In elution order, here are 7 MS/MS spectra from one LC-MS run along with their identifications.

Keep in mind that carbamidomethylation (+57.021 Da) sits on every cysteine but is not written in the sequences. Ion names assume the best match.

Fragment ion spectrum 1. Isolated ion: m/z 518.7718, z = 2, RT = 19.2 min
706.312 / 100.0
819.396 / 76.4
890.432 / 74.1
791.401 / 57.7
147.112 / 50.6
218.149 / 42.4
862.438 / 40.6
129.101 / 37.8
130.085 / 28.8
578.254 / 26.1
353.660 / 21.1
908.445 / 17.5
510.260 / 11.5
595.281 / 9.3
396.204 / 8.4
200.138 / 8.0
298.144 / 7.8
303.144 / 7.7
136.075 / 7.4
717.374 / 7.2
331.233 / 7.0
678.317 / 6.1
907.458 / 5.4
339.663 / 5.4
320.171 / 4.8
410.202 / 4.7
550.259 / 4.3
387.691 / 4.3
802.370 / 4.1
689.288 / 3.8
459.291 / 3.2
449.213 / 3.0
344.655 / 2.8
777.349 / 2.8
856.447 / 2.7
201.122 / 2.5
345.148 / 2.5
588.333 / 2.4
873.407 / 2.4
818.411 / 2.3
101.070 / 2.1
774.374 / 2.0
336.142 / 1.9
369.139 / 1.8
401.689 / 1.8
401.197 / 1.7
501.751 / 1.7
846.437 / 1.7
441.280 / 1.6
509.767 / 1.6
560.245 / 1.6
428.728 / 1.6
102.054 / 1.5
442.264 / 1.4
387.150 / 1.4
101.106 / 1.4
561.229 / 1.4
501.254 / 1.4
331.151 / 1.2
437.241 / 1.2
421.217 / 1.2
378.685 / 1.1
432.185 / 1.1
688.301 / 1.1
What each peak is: {"101.070": "immonium Q", "101.106": "immonium K", "102.054": "immonium E", "129.101": "y1-18", "130.085": "y1-17", "136.075": "immonium Y", "147.112": "y1", "200.138": "y2-18", "201.122": "y2-17", "218.149": "y2", "303.144": "b2-17", "320.171": "b2", "331.233": "y3", "344.655": "b5-18(2+)", "345.148": "b5-17(2+)", "353.660": "b5(2+)", "369.139": "internal EEQ-18", "387.150": "internal EEQ", "401.197": "b6-18(2+)", "401.689": "b6-17(2+)", "410.202": "b6(2+)", "421.217": "a3", "428.728": "y7-17(2+)", "432.185": "b3-17", "437.241": "y7(2+)", "441.280": "y4-18", "442.264": "y4-17", "449.213": "b3", "459.291": "y4", "509.767": "precursor-18(2+)", "510.260": "precursor-17(2+)", "550.259": "a4", "560.245": "b4-18", "561.229": "b4-17", "578.254": "b4", "588.333": "y5", "678.317": "a5", "688.301": "b5-18", "689.288": "b5-17", "706.312": "b5", "717.374": "y6", "791.401": "a6", "802.370": "b6-17", "819.396": "b6", "856.447": "y7-17", "862.438": "a7", "873.407": "b7-17", "890.432": "b7"}
Candidate sequences:
1. YREEQLAK [high]
Formula: C45H73N13O15 | Calculated monoisotopic mass: 1035.5349 Da | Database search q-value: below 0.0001 | Protein's organism: Flavobacterium johnsoniae

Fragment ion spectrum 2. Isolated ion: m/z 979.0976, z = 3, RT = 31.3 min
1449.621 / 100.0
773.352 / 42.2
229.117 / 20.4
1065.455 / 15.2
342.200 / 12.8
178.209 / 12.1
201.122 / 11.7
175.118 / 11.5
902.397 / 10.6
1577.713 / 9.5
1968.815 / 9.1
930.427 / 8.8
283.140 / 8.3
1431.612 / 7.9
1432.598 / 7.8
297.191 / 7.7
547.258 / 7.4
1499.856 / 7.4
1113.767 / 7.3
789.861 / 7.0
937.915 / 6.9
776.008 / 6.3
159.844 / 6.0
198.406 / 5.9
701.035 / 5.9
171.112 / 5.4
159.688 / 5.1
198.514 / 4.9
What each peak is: {"175.118": "y1", "201.122": "a2", "229.117": "b2", "283.140": "internal GGPA", "297.191": "internal PAK", "342.200": "b3", "547.258": "y4", "773.352": "y6", "902.397": "y7", "930.427": "y17(2+)", "1065.455": "y8", "1431.612": "y12-18", "1432.598": "y12-17", "1449.621": "y12", "1577.713": "y13"}
Candidate sequences:
1. LDIACNNAGM[Oxidation]GGPAKPTGEYEPEAWDR [fairly high]
Formula: C124H187N35O44S2 | Calculated monoisotopic mass: 2934.2913 Da | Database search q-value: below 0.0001 | Protein's organism: Flavobacterium johnsoniae

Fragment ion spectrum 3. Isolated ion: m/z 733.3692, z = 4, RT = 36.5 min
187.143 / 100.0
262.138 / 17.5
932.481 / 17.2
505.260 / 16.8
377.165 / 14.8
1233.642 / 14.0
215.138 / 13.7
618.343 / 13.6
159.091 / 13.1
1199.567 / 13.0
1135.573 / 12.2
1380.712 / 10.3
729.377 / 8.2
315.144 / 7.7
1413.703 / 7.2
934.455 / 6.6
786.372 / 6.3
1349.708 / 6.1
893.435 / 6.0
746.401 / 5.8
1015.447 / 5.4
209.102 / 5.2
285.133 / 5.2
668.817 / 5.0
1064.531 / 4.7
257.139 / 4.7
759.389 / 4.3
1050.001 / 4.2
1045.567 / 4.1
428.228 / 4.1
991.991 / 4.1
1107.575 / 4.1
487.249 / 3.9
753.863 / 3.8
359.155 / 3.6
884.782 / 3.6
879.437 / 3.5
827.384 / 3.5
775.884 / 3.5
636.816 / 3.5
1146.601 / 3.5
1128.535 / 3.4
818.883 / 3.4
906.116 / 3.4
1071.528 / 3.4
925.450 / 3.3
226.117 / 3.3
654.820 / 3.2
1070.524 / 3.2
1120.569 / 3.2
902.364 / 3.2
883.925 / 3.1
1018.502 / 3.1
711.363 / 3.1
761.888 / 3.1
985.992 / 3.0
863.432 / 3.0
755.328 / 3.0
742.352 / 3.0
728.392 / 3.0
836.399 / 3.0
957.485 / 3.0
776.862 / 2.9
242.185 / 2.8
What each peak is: {"159.091": "immonium W", "187.143": "a2", "209.102": "internal AH", "215.138": "b2", "242.185": "internal IK", "257.139": "internal HF-28", "262.138": "y2", "285.133": "internal HF", "315.144": "internal WQ", "359.155": "y3-18", "377.165": "y3", "428.228": "internal IWQ", "487.249": "y4-18", "505.260": "y4", "618.343": "y5", "728.392": "y6-18", "729.377": "y6-17", "746.401": "y6", "759.389": "y12(2+)", "775.884": "b13(2+)", "883.925": "b15-18(2+)", "906.116": "y22(3+)", "932.481": "y7", "934.455": "b16-18(2+)", "1045.567": "y8", "1146.601": "y9", "1233.642": "y10", "1349.708": "b12-64", "1380.712": "y11", "1413.703": "b12"}
Candidate sequences:
1. TIENPREEM[Oxidation]LLAHFSTIWQIKDDK [high]
Formula: C130H204N34O41S | Calculated monoisotopic mass: 2929.4644 Da | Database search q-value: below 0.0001 | Protein's organism: Flavobacterium johnsoniae

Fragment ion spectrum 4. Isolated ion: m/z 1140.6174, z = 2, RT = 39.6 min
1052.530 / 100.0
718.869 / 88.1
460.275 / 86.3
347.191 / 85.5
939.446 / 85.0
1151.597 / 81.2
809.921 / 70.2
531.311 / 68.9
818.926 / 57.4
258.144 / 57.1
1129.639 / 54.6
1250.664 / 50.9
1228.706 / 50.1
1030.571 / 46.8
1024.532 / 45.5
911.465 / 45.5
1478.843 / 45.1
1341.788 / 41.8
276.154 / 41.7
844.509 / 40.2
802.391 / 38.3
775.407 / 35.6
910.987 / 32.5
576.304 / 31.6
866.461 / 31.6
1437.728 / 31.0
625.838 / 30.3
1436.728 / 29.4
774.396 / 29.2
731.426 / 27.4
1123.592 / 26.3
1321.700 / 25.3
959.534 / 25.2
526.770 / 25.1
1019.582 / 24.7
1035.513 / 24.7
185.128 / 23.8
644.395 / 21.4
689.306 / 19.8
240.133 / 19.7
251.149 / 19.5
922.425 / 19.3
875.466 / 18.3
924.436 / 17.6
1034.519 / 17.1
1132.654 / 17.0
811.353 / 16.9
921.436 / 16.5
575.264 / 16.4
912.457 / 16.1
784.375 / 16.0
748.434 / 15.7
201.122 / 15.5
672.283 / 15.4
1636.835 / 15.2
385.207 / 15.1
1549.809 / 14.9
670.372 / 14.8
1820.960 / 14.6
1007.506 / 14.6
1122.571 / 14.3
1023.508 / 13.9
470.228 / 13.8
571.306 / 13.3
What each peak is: {"185.128": "internal LA", "201.122": "internal LS", "251.149": "internal LH", "258.144": "y2-18", "276.154": "y2", "347.191": "y3", "385.207": "internal VVAD", "460.275": "y4", "531.311": "y5", "575.264": "b5", "576.304": "b10(2+)", "625.838": "b11(2+)", "644.395": "y6", "672.283": "b6-17", "689.306": "b6", "718.869": "b13(2+)", "731.426": "y7", "774.396": "a7", "775.407": "b14(2+)", "784.375": "b7-18", "802.391": "b7", "809.921": "b15-18(2+)", "818.926": "b15(2+)", "844.509": "y8", "866.461": "b16-18(2+)", "875.466": "b16(2+)", "910.987": "b17(2+)", "921.436": "b8-18", "922.425": "b8-17", "939.446": "b8", "959.534": "y9", "1024.532": "y19-17(2+)", "1030.571": "y10", "1034.519": "b9-18", "1035.513": "b9-17", "1052.530": "b9", "1129.639": "y11", "1151.597": "b10", "1228.706": "y12", "1250.664": "b11", "1321.700": "b12", "1341.788": "y13", "1436.728": "b13", "1437.728": "b13+i", "1478.843": "y14", "1549.809": "b14", "1636.835": "b15", "1820.960": "b17"}
Candidate sequences:
1. KSETENLHLVVADLSLALAEK [high]
Formula: C100H170N26O34 | Calculated monoisotopic mass: 2279.2373 Da | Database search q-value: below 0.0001 | Protein's organism: Flavobacterium johnsoniae

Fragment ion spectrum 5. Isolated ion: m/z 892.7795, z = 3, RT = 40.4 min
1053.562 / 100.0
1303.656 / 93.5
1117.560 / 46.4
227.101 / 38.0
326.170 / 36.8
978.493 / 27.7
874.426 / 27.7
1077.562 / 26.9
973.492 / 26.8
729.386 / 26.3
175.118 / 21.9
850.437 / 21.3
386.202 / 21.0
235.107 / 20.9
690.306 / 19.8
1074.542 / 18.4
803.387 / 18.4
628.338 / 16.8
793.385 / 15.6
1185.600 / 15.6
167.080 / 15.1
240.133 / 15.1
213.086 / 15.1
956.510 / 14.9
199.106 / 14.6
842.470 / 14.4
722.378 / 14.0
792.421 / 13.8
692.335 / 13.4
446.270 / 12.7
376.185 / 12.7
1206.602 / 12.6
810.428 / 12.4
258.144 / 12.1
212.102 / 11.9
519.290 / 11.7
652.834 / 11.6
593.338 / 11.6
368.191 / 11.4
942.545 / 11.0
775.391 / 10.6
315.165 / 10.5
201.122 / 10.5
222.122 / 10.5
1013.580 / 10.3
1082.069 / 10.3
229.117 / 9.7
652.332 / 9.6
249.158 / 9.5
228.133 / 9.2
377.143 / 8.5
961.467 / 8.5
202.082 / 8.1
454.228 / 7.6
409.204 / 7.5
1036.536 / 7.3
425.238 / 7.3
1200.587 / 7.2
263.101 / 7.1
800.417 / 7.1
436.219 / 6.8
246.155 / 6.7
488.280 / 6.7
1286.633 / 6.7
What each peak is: {"175.118": "y1", "240.133": "b2-18", "246.155": "y2", "258.144": "b2", "326.170": "internal PDL", "368.191": "b3-18", "376.185": "internal FLD", "386.202": "b3", "425.238": "internal PDLV", "454.228": "internal QPDL", "488.280": "y4", "628.338": "y6-64", "692.335": "y6", "729.386": "y7-64", "792.421": "b7-18", "793.385": "y7", "810.428": "b7", "842.470": "y8-64", "956.510": "y9-64", "1053.562": "b9-17", "1117.560": "y10", "1185.600": "b10"}
Candidate sequences:
1. EKQPDLVFLDINM[Oxidation]PNLTGM[Oxidation]ELAR [fairly high]
Formula: C116H190N30O38S2 | Calculated monoisotopic mass: 2675.3299 Da | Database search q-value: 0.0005 | Protein's organism: Flavobacterium johnsoniae

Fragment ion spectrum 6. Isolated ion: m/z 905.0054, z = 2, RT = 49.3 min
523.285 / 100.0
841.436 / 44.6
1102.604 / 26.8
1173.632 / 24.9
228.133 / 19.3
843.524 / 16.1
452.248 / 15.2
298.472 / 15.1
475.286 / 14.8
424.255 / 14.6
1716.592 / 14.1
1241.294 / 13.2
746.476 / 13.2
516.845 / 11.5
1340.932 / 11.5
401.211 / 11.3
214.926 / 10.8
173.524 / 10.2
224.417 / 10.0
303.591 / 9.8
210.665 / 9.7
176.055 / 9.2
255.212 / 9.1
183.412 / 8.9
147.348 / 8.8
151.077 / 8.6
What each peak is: {"228.133": "internal IN", "424.255": "a4", "452.248": "b4", "475.286": "y4", "523.285": "b5", "843.524": "y8", "1102.604": "y11", "1173.632": "y12"}
Candidate sequences:
1. [Gln->pyro-Glu]-QIINAIASGDVGVIQSIK [fairly high]
Formula: C80H137N21O26 | Calculated monoisotopic mass: 1808.0044 Da | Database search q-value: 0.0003 | Protein's organism: Flavobacterium johnsoniae

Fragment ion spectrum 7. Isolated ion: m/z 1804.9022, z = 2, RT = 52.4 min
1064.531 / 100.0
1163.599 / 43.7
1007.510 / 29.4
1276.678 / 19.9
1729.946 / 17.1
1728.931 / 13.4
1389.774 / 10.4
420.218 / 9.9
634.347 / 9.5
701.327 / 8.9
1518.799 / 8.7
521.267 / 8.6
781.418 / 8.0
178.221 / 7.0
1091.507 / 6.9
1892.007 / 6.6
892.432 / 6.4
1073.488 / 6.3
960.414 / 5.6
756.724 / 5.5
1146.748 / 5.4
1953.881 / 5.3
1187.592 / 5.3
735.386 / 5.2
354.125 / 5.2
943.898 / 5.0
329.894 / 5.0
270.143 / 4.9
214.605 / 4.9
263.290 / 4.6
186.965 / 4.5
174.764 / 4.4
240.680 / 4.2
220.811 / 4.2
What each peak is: {"420.218": "y4", "521.267": "y5", "634.347": "y6", "701.327": "b7-18", "781.418": "y7", "960.414": "b10-17", "1007.510": "y9", "1064.531": "y10", "1073.488": "b11-17", "1163.599": "y11", "1276.678": "y12", "1389.774": "y13", "1518.799": "y14", "1728.931": "y16", "1729.946": "y16+i", "1892.007": "y17"}
Candidate sequences:
1. TGSISCISNGLIAQEADYPIELIVGPEFLTGSTR [fairly high]
Formula: C158H254N40O54S | Calculated monoisotopic mass: 3607.8080 Da | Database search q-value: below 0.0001 | Protein's organism: Flavobacterium johnsoniae

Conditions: The sample derives from Flavobacterium johnsoniae UW101. Sample conditions: strain: UW101; material: soluble fraction; extract: SDS-PAGE gel bands, trypsin digest. Enzyme used for proteolysis: trypsin. The mass spectrometer used for acquisition was Orbitrap Fusion Lumos.